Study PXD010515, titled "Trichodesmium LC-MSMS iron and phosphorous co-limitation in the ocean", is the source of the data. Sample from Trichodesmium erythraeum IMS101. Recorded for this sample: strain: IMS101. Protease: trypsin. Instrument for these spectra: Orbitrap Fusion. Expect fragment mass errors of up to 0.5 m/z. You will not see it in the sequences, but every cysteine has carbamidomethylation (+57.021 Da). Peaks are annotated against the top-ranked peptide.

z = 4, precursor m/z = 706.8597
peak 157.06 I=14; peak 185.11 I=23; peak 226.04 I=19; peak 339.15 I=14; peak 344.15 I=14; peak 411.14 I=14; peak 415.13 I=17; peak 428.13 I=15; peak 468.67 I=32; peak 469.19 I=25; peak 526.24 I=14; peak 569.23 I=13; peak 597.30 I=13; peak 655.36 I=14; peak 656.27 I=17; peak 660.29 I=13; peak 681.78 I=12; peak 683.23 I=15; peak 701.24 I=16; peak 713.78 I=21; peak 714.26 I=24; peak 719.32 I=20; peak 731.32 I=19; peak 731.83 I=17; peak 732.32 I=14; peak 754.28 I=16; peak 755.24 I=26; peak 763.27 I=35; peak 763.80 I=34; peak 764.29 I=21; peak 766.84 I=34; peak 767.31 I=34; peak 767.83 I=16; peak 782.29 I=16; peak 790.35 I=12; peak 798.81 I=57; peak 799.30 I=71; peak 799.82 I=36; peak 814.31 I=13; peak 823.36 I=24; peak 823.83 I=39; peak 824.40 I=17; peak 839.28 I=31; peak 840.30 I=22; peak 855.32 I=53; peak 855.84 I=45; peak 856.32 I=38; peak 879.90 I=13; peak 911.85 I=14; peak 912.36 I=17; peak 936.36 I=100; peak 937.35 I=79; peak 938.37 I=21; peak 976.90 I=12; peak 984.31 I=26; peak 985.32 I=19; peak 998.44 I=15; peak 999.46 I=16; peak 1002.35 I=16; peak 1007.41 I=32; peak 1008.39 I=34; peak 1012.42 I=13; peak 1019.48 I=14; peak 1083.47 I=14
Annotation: y6 719.32 | y8 +HR 1012.42 | y9 +A 1083.47 | y12²⁺ +DEV 714.26 | y13²⁺ +V 763.27 | y14²⁺ +A 799.30 | y15²⁺ +I 855.84 | y16²⁺ +I 912.36 | y17²⁺ +E 976.90 | b6 701.24 | b9 +ATE 1002.35 | y3-H2O 344.15 | b5-H2O 569.23 | b6-H2O 683.23 | b7-H2O or y13-H2O²⁺ 754.28
Call: QTDLENATEIIAVDEVAHRPLM(ox)QSK
Estimated confidence: probable
Runners-up: none found
PTMs: oxidation on M22; Error: +0.9 ppm; Matched intensity: 22%; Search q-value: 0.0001; From protein: Protein tyrosine phosphatase (Tery_3848, Q10XY4); Protein's organism: Trichodesmium erythraeum; Precursor neutral mass: 2823.410 Da